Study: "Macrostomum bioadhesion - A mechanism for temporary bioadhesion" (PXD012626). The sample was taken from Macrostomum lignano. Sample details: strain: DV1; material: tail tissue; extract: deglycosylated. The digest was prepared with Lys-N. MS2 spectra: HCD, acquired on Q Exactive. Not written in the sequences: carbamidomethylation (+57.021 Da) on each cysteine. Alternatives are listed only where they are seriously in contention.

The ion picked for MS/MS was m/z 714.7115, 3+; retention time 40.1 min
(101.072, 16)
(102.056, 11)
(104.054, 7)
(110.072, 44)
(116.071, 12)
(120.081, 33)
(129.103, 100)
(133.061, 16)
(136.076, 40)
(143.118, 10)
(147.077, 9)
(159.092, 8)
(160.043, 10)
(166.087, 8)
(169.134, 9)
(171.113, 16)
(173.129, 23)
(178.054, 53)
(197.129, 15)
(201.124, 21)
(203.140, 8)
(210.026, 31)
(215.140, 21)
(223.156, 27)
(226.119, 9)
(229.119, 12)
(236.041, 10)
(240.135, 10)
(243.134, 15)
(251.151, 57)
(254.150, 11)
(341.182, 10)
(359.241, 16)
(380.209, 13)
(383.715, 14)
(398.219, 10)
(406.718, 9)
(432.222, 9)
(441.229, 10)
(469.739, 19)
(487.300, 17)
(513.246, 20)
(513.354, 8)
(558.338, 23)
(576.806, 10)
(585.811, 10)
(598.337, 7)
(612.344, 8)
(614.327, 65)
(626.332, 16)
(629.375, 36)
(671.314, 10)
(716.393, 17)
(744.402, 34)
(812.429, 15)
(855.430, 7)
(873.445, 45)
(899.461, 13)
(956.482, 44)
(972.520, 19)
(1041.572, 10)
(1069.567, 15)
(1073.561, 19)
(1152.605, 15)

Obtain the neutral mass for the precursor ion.
Result 2141.113 Da; calc: (m/z − 1.00728) × 3.

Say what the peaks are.
y2	203.140
y3	359.241
y4	487.300
y5	558.338
y6	629.375
y7	744.402
y8	873.445
y9	972.520
y10	1073.561
b5	614.327
b7	812.429
b7^2+	406.718
b8	899.461
b9	956.482
b10	1069.567
b11^2+	585.811
y6-NH3	612.344
y8-H2O	855.430
b8-H2O^2+	441.229
b9-H2O^2+	469.739
b11-H2O	1152.605
b11-H2O^2+	576.806
a10	1041.572
Imm-Q	101.072
Imm-E	102.056

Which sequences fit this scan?
RLETNPTSGLTVEDAAQRLA, probability 99%

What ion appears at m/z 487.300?
The signal at m/z 487.300 is annotated y4: the last 4 residues (QRLA), charge 1+.

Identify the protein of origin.
Cation_ATPase_N domain-containing protein (A0A1I8IUH4), residues 14 to 33; the same sequence is also encoded elsewhere (other genes: 3).

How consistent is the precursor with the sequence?
The calculated m/z equals 714.7098; accordingly, the error equals +2.3 ppm.

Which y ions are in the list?
y2, y3, y4, y5, y6, y7, y8, y9 and y10.